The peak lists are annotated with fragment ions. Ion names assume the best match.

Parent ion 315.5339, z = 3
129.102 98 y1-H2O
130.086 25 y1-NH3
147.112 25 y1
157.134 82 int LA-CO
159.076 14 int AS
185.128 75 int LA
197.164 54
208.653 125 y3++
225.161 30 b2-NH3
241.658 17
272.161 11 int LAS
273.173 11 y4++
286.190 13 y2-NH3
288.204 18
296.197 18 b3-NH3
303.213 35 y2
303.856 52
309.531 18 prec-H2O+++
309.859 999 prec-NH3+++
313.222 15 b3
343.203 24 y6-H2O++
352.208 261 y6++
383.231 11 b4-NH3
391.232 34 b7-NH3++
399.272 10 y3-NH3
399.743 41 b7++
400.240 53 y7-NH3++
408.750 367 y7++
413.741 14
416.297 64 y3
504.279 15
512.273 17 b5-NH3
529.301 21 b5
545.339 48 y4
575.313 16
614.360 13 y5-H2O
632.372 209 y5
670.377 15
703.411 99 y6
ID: KLASELRK
Est. probability: 0.99
Molecular formula: C41H77N13O12 | Monoisotopic mass: 943.5815 Da | Error: -1.7 ppm | Bonds covered: 7 of 7 | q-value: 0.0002 | Protein's organism: Schizosaccharomyces pombe | Precursor neutral mass: 943.580 Da | Order not shown by the fragments: none

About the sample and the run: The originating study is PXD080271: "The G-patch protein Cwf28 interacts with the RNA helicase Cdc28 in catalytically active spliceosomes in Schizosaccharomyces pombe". The sample derives from Schizosaccharomyces pombe. Tandem affinity purification of Cwf28-TAP complexes; DTT reduction, iodoacetamide alkylation, overnight trypsin digestion, C18 microtip cleanup; nanoLC C18 60-min gradient on Orbitrap Elite, DDA Top15 HCD; technical duplicates; MaxQuant iBAQ. Experimental condition: strain: h- cwf28-TAP::KanMX4; genotype: Cwf28 C-terminally TAP-tagged; material: tandem affinity purification eluate from cells; treatment: bait: Cwf28-TAP; medium: YE + 5S, 32 °C; extract: tandem affinity purification, tryptic digest. The protease used was trypsin. Spectra were acquired by HCD fragmentation; the instrument was LTQ Orbitrap Elite.